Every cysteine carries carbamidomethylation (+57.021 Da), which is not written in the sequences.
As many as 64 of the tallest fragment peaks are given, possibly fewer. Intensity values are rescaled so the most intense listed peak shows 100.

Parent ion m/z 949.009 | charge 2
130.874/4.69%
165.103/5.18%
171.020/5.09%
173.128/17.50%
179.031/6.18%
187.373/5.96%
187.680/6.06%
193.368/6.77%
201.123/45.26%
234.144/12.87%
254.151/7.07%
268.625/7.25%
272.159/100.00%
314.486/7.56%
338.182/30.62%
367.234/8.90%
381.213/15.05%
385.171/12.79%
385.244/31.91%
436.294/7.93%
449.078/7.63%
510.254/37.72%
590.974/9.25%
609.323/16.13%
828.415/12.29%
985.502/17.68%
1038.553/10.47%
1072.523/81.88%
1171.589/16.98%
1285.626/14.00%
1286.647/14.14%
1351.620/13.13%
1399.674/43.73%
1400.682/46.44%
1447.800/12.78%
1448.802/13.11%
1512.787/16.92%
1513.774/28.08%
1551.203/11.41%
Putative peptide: SLALLNNVSYNVVEFSK (99%)
Elemental formula: C86H137N21O27 | Calculated mass: 1895.9993 Da | Explained intensity: 67% | Backbone bonds with an ion: 12 of 16 | Species: Homo sapiens | Residues the ladder does not order: S1-L2, Y10-V12, S16-K17
Identified fragments:
272.159,b3
1072.523,y9
1400.682,y12 isotope
201.123,b2
1399.674,y12
510.254,y4
385.244,b4
985.502,y8
173.128,a2
1171.589,y10
609.323,y5
381.213,y3
1285.626,y11
234.144,y2
367.234,b4-H2O
254.151,b3-H2O

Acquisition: Biological source: Homo sapiens. Sample details: strain: K562; treatment: none (nuclear proteome); extract: nuclear extract, FASP digest; method: label-free, SAX fractionation; fraction: SAX pH 6. Note that fragmentation was by HCD.